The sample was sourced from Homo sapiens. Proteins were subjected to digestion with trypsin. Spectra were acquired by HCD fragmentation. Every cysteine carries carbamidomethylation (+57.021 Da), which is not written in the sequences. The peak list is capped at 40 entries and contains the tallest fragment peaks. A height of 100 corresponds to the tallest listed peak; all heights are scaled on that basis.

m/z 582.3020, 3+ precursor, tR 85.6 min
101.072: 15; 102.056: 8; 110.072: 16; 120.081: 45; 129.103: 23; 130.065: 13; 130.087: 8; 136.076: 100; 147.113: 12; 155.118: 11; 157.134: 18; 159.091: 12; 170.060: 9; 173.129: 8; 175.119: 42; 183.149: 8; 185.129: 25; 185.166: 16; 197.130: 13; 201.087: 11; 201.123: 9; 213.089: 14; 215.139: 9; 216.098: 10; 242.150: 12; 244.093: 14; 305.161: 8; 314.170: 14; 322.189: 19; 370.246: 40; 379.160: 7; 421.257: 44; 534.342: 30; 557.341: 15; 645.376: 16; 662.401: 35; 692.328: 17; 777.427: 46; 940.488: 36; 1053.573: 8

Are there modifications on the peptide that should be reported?
No, there is none to report.

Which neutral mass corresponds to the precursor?
Applying (m/z − 1.00728) × 3 yields 1743.884 Da.

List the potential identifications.
IAEYSQLYDQIVFR
ID confidence: 0.99

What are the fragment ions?
136.08 Imm-Y
777.43 y6+
120.08 Imm-F
421.26 y3+
175.12 y1+
940.49 y7+
662.40 y5+
534.34 y4+
185.13 b2+
322.19 y2+
157.13 a2+
692.33 b6+
645.38 y5-NH3+
101.07 Imm-Q
244.09 DQ internal
314.17 b3+
242.15 QL internal
201.09 AE internal
216.10 SQ internal
305.16 y2-NH3+
102.06 Imm-E
1053.57 y8+
379.16 YSQ internal

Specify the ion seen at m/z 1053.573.
m/z 1053.573 is labelled y8+, which refers to the last 8 residues (LYDQIVFR), charge 1+.

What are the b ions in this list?
b2, b3 and b6.